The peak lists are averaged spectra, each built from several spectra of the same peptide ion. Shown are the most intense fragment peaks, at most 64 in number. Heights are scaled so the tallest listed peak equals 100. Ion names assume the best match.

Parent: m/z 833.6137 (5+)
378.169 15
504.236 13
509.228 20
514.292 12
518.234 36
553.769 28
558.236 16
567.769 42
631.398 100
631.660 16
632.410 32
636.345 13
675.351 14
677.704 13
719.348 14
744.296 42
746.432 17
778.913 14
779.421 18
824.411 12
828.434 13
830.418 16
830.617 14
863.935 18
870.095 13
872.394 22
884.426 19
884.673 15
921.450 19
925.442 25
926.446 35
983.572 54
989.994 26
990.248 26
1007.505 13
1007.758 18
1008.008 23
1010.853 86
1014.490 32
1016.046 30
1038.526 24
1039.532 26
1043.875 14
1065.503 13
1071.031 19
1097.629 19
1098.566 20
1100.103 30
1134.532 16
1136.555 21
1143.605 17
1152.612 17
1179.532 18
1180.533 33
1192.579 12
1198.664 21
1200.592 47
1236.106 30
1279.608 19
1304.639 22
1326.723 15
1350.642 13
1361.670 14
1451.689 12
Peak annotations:
631.398	y5
746.432	y6 +D
863.935	y14(2+)
921.450	y15(2+) +D
1014.490	y16(2+) +W
1071.031	y17(2+) +L
1136.555	y18(2+) +M
1200.592	y19(2+) +Q
1236.106	y20(2+) +A
824.411	y20(3+)
1304.639	y21(2+) +H
870.095	y21(3+)
1010.853	y25(3+)
1043.875	y26(3+) +V
558.236	b5
744.296	b7 +GE
872.394	b8 +K
518.234	b9(2+) +Y
1134.532	b10 +V
567.769	b10(2+)
778.913	b14(2+)
631.660	b17(3+) +HAQ
675.351	b18(3+) +M
509.228	b9-H2O(2+)
632.410	y5 isotope
779.421	b14(2+) isotope
Peptide: HAYGEGEKYVPLVLHAQMLWDELSRHNEDDPIFVR
ID confidence: 90%
PTMs: none | Elemental formula: C188H279N51O55S | Stretches of unproven order: H1-E5, G6-E7, P11-L14, E22-D29, P31-R35

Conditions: Origin (species): Escherichia coli. Fragmentation used: HCD.